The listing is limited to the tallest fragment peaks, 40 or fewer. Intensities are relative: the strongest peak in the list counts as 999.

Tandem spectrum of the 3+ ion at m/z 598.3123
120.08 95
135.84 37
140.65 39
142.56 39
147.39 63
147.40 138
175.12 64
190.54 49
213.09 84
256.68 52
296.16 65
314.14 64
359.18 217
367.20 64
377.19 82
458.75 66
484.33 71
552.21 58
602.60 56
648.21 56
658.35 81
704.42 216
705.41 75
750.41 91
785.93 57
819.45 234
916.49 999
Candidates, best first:
#1 SSFANSGLLPDTILW[+15.9949]R [40%]
#2 anything else [60%]
Neutral mass: 1791.915 Da
Identified fragments:
ion	m/z
y1	175.12
y2	377.19
y5	704.42
y6	819.45
y7	916.49
y7++	458.75
y2-H2O	359.18
internal-PD	213.09
internal-PDT	314.14
immonium F	120.08

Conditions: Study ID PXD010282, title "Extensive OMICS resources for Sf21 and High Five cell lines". Organisms in this study: Spodoptera frugiperda and Trichoplusia ni. Sample conditions: strain: High Five; material: cells; extract: tryptic peptides, high pH reversed-phase prefractionated; method: MaxQuant Andromeda peak list, HCD FTMS. enzyme=trypsin. Fragments with a clear isotope pattern were recalculated as singly charged ions.